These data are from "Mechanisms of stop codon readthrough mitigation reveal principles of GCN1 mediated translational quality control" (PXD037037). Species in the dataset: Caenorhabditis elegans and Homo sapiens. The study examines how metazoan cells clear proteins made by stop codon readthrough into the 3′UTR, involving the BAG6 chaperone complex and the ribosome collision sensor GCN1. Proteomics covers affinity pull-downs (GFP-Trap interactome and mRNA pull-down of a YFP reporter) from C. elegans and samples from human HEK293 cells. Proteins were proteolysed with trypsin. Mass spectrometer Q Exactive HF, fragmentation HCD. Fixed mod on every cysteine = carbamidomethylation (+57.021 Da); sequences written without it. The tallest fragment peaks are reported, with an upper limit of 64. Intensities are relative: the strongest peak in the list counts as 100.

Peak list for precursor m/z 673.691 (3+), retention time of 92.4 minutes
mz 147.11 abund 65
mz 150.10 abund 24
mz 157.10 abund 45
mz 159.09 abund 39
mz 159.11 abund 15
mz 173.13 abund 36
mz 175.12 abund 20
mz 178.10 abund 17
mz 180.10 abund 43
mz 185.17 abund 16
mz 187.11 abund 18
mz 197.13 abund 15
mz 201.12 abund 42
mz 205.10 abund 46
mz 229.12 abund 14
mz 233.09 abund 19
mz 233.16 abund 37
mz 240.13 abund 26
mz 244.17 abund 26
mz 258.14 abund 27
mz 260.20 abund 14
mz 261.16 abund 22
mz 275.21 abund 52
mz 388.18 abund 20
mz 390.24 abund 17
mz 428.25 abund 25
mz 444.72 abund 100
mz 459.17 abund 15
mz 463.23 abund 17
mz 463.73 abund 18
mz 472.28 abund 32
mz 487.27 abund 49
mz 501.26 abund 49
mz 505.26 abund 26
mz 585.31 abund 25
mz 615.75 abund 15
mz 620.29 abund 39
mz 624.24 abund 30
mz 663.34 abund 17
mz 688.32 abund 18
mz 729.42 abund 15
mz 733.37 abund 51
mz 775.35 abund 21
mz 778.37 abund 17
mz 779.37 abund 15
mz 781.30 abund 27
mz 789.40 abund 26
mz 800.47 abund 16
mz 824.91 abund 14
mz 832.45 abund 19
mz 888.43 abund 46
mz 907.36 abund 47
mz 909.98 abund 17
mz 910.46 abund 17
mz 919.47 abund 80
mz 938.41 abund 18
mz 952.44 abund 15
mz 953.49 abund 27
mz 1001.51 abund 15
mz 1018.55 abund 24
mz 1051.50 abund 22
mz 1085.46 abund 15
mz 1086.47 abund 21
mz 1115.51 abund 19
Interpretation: LSGLGHAHDLVSVIDDDKK (confidence 99%)
Modified residues: none | Chemical formula: C87H143N25O30 | Cleavages seen: 15 of 18 | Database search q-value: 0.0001 | Protein: Guanyl-specific ribonuclease pgl-1 (pgl-1, Q9TZQ3) | Species: Caenorhabditis elegans | Precursor neutral mass: 2018.051 Da
Ion assignments:
| m/z | ion |
|---|---|
| 444.72 | b9++ |
| 919.47 | y8 |
| 147.11 | y1 |
| 275.21 | y2 |
| 733.37 | y6 |
| 501.26 | b10++ |
| 888.43 | b9 |
| 201.12 | b2 |
| 620.29 | y5 |
| 173.13 | a2 |
| 258.14 | b3 |
| 953.49 | y18++ |
| 240.13 | b3-H2O |
| 505.26 | y4 |
| 428.25 | b5 |
| 585.31 | b12-H2O++ |
| 1018.55 | y9 |
| 832.45 | y7 |
| 187.11 | y3-NH3++ |
| 390.24 | y3 |
| 909.98 | y17++ |
| 459.17 | internal-IDDD |
| 1001.51 | b10 |
| 824.91 | y15++ |
| 229.12 | internal-DL |